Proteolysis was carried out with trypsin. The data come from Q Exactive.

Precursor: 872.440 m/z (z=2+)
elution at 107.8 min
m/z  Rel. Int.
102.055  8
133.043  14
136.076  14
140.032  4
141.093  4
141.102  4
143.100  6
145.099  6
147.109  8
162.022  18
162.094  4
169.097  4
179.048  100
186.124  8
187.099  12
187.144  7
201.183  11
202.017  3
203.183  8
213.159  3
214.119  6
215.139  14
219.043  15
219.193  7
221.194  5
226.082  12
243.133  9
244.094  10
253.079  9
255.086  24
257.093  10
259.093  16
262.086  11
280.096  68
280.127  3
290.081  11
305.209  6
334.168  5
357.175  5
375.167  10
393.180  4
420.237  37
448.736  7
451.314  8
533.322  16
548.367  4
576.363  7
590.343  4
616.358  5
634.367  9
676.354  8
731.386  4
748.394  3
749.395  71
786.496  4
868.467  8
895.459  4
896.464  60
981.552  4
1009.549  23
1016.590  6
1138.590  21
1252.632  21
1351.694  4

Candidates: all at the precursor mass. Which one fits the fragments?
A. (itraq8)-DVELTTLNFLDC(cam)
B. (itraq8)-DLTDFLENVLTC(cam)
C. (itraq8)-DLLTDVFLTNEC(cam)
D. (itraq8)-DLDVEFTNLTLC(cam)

Candidate B, (itraq8)-DLTDFLENVLTC(cam).

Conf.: almost certain
Assigned peaks: 179.048: y1; 280.096: y2; 393.180: y3; 420.237: b1; 533.322: b2; 634.367: b3; 749.395: b4; 896.464: b5; 1009.549: b6; 1138.590: b7; 1252.632: b8; 1351.694: b9; 262.086: y2-18; 375.167: y3-18; 616.358: b3-18; 731.386: b4-18; 868.467: a5; 981.552: a6; 186.124: int. NV-28; 187.144: int. LT-28; 213.159: int. VL; 214.119: int. NV; 215.139: int. LT; 226.082: int. EN-18; 243.133: int. LE; 244.094: int. EN; 357.175: int. LEN; 102.055: E immonium; 133.043: C(cam) immonium; 305.209: whole tag